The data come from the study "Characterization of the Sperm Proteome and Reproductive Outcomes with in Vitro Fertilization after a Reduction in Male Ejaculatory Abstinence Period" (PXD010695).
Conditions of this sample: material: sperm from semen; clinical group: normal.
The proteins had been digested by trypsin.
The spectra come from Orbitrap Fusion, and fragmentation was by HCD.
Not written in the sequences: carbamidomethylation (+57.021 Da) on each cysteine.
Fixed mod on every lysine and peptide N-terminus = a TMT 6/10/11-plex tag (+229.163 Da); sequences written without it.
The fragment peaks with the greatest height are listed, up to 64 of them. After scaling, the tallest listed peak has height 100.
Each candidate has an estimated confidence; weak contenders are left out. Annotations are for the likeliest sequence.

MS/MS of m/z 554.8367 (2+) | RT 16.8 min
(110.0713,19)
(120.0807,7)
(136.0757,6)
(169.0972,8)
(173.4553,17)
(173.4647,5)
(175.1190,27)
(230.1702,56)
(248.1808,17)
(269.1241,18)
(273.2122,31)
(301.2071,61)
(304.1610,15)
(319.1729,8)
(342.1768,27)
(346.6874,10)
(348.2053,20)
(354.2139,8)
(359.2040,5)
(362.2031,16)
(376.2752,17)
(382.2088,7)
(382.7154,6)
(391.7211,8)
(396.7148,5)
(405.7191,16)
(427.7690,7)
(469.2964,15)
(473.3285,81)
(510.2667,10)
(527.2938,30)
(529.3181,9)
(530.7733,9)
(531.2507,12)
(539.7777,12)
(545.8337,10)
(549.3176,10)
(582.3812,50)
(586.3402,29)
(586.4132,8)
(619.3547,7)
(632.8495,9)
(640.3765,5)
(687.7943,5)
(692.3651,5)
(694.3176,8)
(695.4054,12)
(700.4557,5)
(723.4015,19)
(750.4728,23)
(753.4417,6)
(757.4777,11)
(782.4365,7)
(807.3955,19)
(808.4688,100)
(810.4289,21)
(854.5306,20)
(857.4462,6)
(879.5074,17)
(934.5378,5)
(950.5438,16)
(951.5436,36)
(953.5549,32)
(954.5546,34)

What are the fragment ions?
175.1190 = y1, 359.2040 = y3, 527.2938 = y5, 640.3765 = y6, 808.4688 = y8, 301.2071 = b1, 469.2964 = b3, 582.3812 = b4, 750.4728 = b6, 342.1768 = y3-NH3, 510.2667 = y5-NH3, 273.2122 = a1, 545.8337 = p-H2O^2, 230.1702 = tag ion

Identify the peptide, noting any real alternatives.
APAIPAPSR [almost certain, 99%]
Apparently also in the isolation window: HGQGTFIYPDGSR [z=3] - 319.1729 = y3, 531.2507 = y5, 694.3176 = y6, 807.3955 = y7, 857.4462 = b6